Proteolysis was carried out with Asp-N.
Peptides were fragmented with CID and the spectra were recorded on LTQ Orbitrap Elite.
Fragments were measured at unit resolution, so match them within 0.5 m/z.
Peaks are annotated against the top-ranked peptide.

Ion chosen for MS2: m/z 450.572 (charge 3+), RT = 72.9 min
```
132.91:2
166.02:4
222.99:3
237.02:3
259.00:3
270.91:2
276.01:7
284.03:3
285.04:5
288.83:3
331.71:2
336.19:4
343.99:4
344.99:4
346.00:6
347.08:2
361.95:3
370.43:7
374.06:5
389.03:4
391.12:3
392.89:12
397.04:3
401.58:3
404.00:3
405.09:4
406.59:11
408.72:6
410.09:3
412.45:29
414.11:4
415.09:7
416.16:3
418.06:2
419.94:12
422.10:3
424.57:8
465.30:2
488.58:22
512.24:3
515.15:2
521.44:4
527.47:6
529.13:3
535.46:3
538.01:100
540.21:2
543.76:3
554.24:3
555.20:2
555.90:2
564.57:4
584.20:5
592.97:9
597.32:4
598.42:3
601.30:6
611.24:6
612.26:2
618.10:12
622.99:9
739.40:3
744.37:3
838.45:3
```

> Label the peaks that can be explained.
- 166.02: y1 +F
- 222.99: y2 +G
- 838.45: y7
- 419.94: y7 2+
- 488.58: y8 2+ +H
- 538.01: y9 2+ +V
- 618.10: y10 2+ +C[Carbamidomethyl]
- 412.45: y10 3+
- 276.01: b2 +DC[Carbamidomethyl]
- 512.24: b4 +VH
- 592.97: b10 2+

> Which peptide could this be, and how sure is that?
DC[Carbamidomethyl]VHVKKLFGF
Posterior probability: 0.99